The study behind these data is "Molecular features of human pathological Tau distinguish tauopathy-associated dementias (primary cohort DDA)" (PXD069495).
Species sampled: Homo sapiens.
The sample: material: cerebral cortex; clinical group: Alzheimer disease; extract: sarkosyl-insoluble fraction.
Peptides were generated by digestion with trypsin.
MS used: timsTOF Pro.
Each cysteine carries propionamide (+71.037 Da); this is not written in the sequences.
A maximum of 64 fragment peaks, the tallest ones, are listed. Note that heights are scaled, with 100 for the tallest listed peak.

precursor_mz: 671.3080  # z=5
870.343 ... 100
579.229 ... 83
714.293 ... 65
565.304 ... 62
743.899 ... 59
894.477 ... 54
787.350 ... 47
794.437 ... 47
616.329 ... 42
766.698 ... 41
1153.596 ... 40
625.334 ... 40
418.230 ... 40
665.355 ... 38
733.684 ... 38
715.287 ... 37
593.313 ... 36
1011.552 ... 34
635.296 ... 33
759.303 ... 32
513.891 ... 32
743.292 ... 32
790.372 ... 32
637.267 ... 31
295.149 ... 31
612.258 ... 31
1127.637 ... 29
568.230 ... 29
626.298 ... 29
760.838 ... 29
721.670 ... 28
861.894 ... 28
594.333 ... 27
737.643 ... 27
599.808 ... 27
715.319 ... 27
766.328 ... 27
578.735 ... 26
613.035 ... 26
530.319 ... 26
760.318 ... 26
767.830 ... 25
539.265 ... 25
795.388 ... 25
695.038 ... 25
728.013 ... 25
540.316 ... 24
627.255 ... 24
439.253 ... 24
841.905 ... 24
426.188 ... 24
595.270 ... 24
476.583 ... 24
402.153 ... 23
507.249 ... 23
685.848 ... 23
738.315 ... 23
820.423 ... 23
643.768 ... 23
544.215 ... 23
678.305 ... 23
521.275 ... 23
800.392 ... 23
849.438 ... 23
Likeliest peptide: SPCYGYQWVSEEHEEAHHTAYLVFSPSK (60%)
Fragment matches:
870.343 ... 100 b7
579.229 ... 83 b5
714.293 ... 65 n/a
565.304 ... 62 y5
743.899 ... 59 n/a
894.477 ... 54 n/a
787.350 ... 47 n/a
794.437 ... 47 n/a
616.329 ... 42 y11-H2O²⁺
766.698 ... 41 n/a
1153.596 ... 40 n/a
625.334 ... 40 y11²⁺
418.230 ... 40 y4
665.355 ... 38 n/a
733.684 ... 38 n/a
715.287 ... 37 n/a
593.313 ... 36 n/a
1011.552 ... 34 y9
635.296 ... 33 n/a
759.303 ... 32 n/a
513.891 ... 32 n/a
743.292 ... 32 n/a
790.372 ... 32 n/a
637.267 ... 31 n/a
295.149 ... 31 n/a
612.258 ... 31 n/a
1127.637 ... 29 n/a
568.230 ... 29 n/a
626.298 ... 29 n/a
760.838 ... 29 n/a
721.670 ... 28 n/a
861.894 ... 28 n/a
594.333 ... 27 n/a
737.643 ... 27 n/a
599.808 ... 27 n/a
715.319 ... 27 n/a
766.328 ... 27 n/a
578.735 ... 26 n/a
613.035 ... 26 n/a
530.319 ... 26 n/a
760.318 ... 26 n/a
767.830 ... 25 n/a
539.265 ... 25 n/a
795.388 ... 25 n/a
695.038 ... 25 n/a
728.013 ... 25 n/a
540.316 ... 24 n/a
627.255 ... 24 n/a
439.253 ... 24 n/a
841.905 ... 24 n/a
426.188 ... 24 n/a
595.270 ... 24 n/a
476.583 ... 24 n/a
402.153 ... 23 n/a
507.249 ... 23 n/a
685.848 ... 23 n/a
738.315 ... 23 n/a
820.423 ... 23 n/a
643.768 ... 23 n/a
544.215 ... 23 n/a
678.305 ... 23 n/a
521.275 ... 23 n/a
800.392 ... 23 n/a
849.438 ... 23 n/a